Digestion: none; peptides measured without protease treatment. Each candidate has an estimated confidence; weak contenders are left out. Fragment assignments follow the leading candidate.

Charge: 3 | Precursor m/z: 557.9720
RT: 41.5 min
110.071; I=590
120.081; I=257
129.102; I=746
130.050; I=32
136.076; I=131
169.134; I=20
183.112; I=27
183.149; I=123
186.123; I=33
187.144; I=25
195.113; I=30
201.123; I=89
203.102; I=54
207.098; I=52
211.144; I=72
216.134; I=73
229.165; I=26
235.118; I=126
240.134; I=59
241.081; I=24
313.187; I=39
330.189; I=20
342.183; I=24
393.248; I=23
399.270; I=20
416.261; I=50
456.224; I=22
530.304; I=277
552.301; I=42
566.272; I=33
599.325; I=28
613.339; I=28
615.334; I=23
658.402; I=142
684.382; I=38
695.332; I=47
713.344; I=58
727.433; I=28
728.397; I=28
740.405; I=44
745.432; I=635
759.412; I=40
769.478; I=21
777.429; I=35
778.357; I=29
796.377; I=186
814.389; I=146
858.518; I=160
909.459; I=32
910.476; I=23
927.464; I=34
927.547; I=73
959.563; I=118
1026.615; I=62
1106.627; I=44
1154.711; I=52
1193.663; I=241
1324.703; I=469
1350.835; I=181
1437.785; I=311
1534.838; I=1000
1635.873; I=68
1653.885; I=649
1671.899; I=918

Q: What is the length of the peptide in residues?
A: 15 amino acid residues.

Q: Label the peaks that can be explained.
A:
- 416.261: y4
- 530.304: y5 +N
- 658.402: y6 +K
- 745.432: y7 +S
- 858.518: y8 +I
- 959.563: y9 +T
- 1106.627: y10 +F
- 1193.663: y11 +S
- 1324.703: y12 +M
- 1437.785: y13 +I
- 1534.838: y14 +P
- 235.118: b2 +HP
- 566.272: b5 +IMS
- 713.344: b6 +F
- 814.389: b7 +T
- 728.397: y7-NH3
- 759.412: y14-NH3 2+
- 330.189: b3-H2O
- 695.332: b6-H2O
- 796.377: b7-H2O
- 909.459: b8-H2O
- 1671.899: precursor
- 183.112: int IS-H2O
- 183.149: int PI-CO
- 201.123: int IS
- 211.144: int PI
- 216.134: int SK
- 342.183: int PIM
- 110.071: imm. H
- 120.081: imm. F

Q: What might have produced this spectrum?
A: HPIMSFTISKNGRLA
Estimated confidence: very strong

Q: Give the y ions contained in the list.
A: y4, y5, y6, y7, y8, y9, y10, y11, y12, y13 and y14.